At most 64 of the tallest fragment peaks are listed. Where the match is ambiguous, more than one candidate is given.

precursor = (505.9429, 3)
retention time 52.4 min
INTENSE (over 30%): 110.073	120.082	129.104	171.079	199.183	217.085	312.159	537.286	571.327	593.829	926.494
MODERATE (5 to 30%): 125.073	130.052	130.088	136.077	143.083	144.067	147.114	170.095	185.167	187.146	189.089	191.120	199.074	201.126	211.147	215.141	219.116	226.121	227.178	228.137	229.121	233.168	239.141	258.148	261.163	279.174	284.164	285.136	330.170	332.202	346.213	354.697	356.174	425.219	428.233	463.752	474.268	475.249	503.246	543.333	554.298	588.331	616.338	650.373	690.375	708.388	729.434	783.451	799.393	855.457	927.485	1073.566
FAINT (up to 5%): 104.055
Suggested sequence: N(+0.98)TIIFAFHPQAQK
Confidence in the match: firm
Mods: deamidation on N1 | Chemical formula: C71H106N18O19 | Theoretical neutral mass: 1514.7882 Da | Bond coverage: 10 of 12 | Protein match: Aldehyde-alcohol dehydrogenase (adhE, A0AB35G039) | Position in protein: 153-165 | Taxon: Leuconostoc gelidum | Residues whose order the peaks leave open: N1-T2, A11-Q12
Peak assignments: {"147.114": "y1", "346.213": "y3", "474.268": "y4", "571.327": "y5", "708.388": "y6", "354.697": "y6++", "855.457": "y7", "428.233": "y7++", "926.494": "y8", "463.752": "y8++", "1073.566": "y9", "537.286": "y9++", "593.829": "y10++", "650.373": "y11++", "217.085": "b2", "330.170": "b3", "129.104": "y1-H2O", "130.088": "y1-NH3", "258.148": "y2-NH3", "554.298": "y5-NH3", "199.074": "b2-H2O", "312.159": "b3-H2O", "927.485": "b8-H2O", "189.089": "a2", "187.146": "internal-TI-CO", "191.120": "internal-FA-CO", "199.183": "internal-II-CO", "215.141": "internal-TI", "219.116": "internal-FA", "226.121": "internal-PQ", "227.178": "internal-II", "233.168": "internal-IF-CO", "261.163": "internal-IF", "285.136": "internal-FH", "332.202": "internal-IFA", "356.174": "internal-AFH", "425.219": "internal-PQAQ", "503.246": "internal-FAFH", "110.073": "H immonium", "120.082": "F immonium"}

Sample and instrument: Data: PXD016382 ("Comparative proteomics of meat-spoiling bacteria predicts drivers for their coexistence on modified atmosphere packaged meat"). For digestion, trypsin was used. Spectra were acquired by HCD fragmentation; the instrument was Q Exactive HF-X.